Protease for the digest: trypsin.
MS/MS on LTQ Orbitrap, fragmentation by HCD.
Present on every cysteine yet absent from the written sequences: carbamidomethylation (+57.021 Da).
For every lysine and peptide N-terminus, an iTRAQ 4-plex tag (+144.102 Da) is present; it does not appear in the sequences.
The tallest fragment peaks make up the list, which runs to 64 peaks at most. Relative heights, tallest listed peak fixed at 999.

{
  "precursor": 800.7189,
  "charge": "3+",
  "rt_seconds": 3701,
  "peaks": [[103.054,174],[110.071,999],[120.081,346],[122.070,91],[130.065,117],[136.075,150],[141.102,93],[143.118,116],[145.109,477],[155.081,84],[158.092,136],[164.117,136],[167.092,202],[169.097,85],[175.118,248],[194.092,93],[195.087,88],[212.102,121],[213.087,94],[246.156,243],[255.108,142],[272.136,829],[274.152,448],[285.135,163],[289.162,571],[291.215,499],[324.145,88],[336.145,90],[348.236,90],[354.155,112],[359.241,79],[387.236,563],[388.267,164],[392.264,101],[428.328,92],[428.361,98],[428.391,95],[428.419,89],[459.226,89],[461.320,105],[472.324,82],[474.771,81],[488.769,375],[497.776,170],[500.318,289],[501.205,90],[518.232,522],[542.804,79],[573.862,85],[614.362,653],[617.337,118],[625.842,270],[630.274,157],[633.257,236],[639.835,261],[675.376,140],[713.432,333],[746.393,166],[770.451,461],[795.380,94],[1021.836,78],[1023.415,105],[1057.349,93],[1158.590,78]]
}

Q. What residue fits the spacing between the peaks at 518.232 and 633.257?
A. Measured gap 115.025 versus residue mass 115.027: a match to aspartate (D).

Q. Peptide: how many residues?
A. Length: 19 residues.

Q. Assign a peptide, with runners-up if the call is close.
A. EIINVGHSFHVNFEDNDNR
Conf.: 0.99
Next best: n/a

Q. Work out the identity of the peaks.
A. 110.071: immonium H; 120.081: immonium F; 145.109: intact tag; 158.092: y1-17; 167.092: internal GH-28; 175.118: y1; 195.087: internal GH; 246.156: a1; 272.136: y2-17; 274.152: b1; 285.135: internal FH; 289.162: y2; 359.241: a2; 387.236: b2; 472.324: a3; 488.769: b8-18^2+; 497.776: b8^2+; 500.318: b3; 501.205: y4-17; 518.232: y4; 614.362: b4; 630.274: y10^2+; 633.257: y5; 639.835: b10^2+; 713.432: b5; 746.393: b12^2+; 770.451: b6; 1023.415: y8

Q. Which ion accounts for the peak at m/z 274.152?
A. The peak at m/z 274.152 is b1: the first residue (E), charge 1+.